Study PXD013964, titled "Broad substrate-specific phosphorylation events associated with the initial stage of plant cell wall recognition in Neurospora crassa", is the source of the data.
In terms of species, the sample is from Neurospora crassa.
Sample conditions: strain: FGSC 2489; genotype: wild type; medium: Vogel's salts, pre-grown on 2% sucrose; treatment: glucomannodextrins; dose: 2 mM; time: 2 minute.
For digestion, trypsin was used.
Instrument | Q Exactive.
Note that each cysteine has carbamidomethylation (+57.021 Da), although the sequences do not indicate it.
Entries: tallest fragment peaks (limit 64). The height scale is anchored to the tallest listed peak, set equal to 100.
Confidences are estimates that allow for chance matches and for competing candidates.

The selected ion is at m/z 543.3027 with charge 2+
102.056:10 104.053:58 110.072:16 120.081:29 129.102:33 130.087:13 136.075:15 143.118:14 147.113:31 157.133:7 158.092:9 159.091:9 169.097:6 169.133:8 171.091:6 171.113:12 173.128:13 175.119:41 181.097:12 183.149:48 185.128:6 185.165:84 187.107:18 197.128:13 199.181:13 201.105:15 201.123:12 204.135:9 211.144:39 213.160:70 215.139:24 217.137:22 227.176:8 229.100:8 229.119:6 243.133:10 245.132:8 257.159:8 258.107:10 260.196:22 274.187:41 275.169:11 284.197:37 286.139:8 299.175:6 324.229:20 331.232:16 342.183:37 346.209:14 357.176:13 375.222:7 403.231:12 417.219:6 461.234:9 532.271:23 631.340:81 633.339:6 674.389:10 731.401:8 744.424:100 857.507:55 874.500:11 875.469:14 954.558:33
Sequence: MPLLVEEVR
Match confidence: 99%
Mods: none
Molecular formula: C48H84N12O14S
Mass error: -3.9 ppm
Intensity explained: 40%
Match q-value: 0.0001
Protein match: ATPase get3 (get3, Q870U4)
Residues: 311-319
Residues whose order the peaks leave open: none
Fragment annotation:
mz,ion
102.06,imm. E
104.05,imm. M
158.09,y1-NH3
175.12,y1
201.11,a2
229.10,b2
257.16,y2-NH3
274.19,y2
324.23,PLL internal
342.18,b3
403.23,y3
532.27,y4
631.34,y5
744.42,y6
857.51,y7
954.56,y8